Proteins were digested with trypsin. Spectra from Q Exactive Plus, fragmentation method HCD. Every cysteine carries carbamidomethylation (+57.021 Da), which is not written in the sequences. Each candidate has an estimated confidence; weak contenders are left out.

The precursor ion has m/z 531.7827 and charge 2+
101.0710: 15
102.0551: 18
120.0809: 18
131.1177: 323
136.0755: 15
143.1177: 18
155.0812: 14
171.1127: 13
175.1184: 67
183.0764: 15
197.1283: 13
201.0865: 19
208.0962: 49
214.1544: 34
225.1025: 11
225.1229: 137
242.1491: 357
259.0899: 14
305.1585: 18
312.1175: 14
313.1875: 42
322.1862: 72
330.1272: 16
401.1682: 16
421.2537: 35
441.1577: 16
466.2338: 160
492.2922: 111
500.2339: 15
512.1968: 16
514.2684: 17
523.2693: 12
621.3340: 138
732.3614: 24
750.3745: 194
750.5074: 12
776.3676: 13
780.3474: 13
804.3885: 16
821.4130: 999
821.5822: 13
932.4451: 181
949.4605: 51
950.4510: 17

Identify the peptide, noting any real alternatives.
LQAEEAVFR
Match confidence: 0.99

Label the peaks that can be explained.
y7 = 821.4130; b2 = 242.1491; y6 = 750.3745; y8-NH3 = 932.4451; y8-H2O²⁺ = 466.2338; y5 = 621.3340; b2-NH3 = 225.1229; y4 = 492.2922; y2 = 322.1862; y1 = 175.1184; b3 = 313.1875; y3 = 421.2537; a2 = 214.1544; y6-H2O = 732.3614; internal AE = 201.0865; immonium F = 120.0809; y2-NH3 = 305.1585; immonium E = 102.0551; internal AV-CO = 143.1177; internal AEE = 330.1272; internal AEEA = 401.1682; y7-NH3 = 804.3885; internal AE-H2O = 183.0764; immonium Q = 101.0710; internal EE = 259.0899; internal AEE-H2O = 312.1175; internal AV = 171.1127; prec-NH3²⁺ = 523.2693

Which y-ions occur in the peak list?
y1, y2, y3, y4, y5, y6 and y7.

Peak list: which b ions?
b2 and b3.

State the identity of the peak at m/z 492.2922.
Peak m/z 492.2922 -> y4: the last 4 residues (AVFR), charge 1+.